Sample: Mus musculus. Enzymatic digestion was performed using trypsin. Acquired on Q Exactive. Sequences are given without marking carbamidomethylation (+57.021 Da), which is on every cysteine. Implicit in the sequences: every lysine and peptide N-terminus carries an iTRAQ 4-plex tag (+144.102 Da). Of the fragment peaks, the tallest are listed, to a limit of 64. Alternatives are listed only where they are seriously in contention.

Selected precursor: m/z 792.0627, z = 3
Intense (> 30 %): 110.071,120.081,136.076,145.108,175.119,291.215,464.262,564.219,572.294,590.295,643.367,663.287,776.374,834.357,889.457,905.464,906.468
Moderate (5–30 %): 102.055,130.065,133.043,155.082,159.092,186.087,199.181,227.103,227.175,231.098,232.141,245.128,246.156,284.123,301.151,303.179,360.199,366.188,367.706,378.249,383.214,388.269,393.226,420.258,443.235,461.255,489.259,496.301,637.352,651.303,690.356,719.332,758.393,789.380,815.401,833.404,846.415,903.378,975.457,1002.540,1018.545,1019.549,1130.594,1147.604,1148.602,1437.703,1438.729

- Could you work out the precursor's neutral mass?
  2373.166 Da, found by subtracting 1.00728 from the m/z and multiplying the difference by 3.

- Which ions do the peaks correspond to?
  imm. E at 102.055, imm. C(cam) at 133.043, cleaved tag at 145.108, imm. W at 159.092, y1 at 175.119, int(GPE) at 284.123, b2 at 303.179, b3 at 489.259, y4 at 564.219, b4-H2O at 572.294, y5 at 663.287, b5 at 776.374, b6-H2O at 815.401, b6 at 833.404, y7 at 889.457, y8 at 1002.540, y10 at 1130.594

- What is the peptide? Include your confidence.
  ASWTWGPEGQGAILLVNCDR - confident, 99%